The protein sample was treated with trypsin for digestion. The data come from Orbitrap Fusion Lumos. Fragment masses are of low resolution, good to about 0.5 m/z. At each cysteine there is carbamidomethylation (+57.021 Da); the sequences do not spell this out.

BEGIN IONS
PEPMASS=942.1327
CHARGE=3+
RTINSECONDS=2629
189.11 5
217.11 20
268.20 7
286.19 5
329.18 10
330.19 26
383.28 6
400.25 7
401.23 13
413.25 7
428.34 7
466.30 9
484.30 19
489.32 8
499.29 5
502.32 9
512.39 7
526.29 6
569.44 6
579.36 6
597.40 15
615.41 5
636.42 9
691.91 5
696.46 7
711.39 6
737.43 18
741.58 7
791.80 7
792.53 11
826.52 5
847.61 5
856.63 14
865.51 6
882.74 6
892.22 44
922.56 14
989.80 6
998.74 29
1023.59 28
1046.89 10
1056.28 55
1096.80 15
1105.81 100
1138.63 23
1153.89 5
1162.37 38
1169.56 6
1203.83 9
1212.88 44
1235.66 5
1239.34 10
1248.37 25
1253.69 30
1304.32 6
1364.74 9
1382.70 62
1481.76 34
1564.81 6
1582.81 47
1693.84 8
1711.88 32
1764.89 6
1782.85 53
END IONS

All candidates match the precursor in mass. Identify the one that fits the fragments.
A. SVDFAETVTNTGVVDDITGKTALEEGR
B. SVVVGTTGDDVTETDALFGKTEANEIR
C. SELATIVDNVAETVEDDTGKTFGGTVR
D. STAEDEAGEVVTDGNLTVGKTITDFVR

Option C: SELATIVDNVAETVEDDTGKTFGGTVR. How many b and y ions does each candidate match? 0 for A, 4 for B, 32 for C and 5 for D.

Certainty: confident, 99%
Peak labels:
1105.81,y21^2+
1382.70,y13
1056.28,y20^2+
1782.85,y17
1582.81,y15
892.22,y17^2+
1212.88,y23^2+
1162.37,y22^2+
1481.76,y14
1711.88,y16
1253.69,y12
998.74,y19^2+
1023.59,y10
330.19,b3
1248.37,y24^2+
1138.63,y11
217.11,b2
484.30,b5-H2O
737.43,y7
1096.80,y21-H2O^2+
597.40,b6-H2O
922.56,y9
856.63,y16^2+
401.23,b4
1239.34,y24-H2O^2+
636.42,y6
502.32,b5
1364.74,y13-H2O
1203.83,y23-H2O^2+
1693.84,y16-H2O
489.32,y5
741.58,y14^2+
791.80,y15^2+
696.46,b7-H2O
512.39,y10^2+
383.28,b4-H2O
1764.89,y17-H2O
865.51,y8
1564.81,y15-H2O
189.11,a2
691.91,y13^2+
1235.66,y12-H2O
615.41,b6